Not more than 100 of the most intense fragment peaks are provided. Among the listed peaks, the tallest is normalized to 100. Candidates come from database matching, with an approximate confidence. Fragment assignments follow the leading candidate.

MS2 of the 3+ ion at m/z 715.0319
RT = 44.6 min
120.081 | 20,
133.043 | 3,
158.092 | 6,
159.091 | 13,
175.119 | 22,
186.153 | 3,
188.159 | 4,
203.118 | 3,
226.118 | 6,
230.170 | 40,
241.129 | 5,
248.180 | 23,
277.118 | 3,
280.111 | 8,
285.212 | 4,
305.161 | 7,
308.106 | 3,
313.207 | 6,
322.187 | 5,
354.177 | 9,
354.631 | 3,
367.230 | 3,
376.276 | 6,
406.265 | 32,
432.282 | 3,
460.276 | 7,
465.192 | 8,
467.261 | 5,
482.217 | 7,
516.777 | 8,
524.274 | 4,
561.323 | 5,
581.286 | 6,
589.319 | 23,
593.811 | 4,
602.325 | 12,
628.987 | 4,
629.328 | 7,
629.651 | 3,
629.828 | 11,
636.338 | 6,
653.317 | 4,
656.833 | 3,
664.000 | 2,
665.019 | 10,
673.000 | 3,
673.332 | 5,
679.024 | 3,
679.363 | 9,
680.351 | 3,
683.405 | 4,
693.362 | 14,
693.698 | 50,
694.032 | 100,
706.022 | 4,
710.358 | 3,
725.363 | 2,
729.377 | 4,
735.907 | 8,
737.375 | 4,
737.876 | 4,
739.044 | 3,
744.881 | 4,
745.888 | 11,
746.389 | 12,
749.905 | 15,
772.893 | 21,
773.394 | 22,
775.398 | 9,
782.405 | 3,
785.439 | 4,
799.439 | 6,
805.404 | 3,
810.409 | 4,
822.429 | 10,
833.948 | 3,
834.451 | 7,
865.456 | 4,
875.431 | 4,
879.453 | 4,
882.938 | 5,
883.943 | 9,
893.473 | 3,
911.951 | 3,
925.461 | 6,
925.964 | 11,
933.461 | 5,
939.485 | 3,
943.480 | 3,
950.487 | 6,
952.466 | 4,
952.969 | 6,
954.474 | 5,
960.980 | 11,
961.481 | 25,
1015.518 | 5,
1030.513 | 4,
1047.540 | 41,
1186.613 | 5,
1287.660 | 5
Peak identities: y(1) +R (175.119); y(2) +F (322.187); y(3) +C(+57.02) (482.217); y(4) +V (581.286); y(6) +QL (822.429); y(7) +Q (950.487); y(8) +P (1047.540); y(9)++ +R (602.325); y(11)++ +WT (745.888); y(12)++ +E (810.409); y(13)++ +F (883.943); b(2) +(+229.16)-M(+15.99)F (524.274); b(3) +E (653.317); b(9)++ (725.363); y(1)-NH3 (158.092); y(2)-NH3 (305.161); y(3)-NH3 (465.192); y(6)-NH3 (805.404); y(7)-NH3 (933.461); y(8)-NH3 (1030.513); y(9)-NH3 (1186.613); y(9)-NH3++ (593.811); y(10)-NH3 (1287.660); y(11)-NH3++ (737.375); y(13)-NH3++ (875.431); b(2)-CH4SO (460.276); b(3)-CH4SO (589.319); b(4)-CH4SO (775.398); b(10)-H2O++ (772.893); b(10)-NH3++ (773.394); precursor-CH4SO+++ (693.698); int PQQ (354.177); int PQQL (467.261); immonium F (120.081); immonium C(cam) (133.043); immonium W (159.091); cleaved tag (230.170); precursor-CH4SO+++ iso1 (694.032); y(11)-NH3++ iso1 (737.876); y(11)++ iso1 (746.389)
Possible sequences: {"(+229.16)-M(+15.99)FEWTRPQQLVC(+57.02)FR": "99%"}
Calculated mass: 2142.0706 Da
Precursor error: +1.5 ppm
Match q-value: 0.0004
From protein: Dmx-like 2 (Dmxl2, F1M3W5)
Taxon: Rattus norvegicus
Precursor neutral mass: 2142.074 Da
Order not shown by the fragments: W4-T5

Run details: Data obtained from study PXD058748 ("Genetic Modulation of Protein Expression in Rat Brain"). Sample origin: Rattus norvegicus. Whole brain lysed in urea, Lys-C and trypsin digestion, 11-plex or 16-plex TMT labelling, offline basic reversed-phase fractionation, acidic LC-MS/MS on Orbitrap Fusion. Sample conditions: material: whole brain. The enzyme used for digestion was trypsin. How were the spectra acquired? On Orbitrap Fusion, using HCD.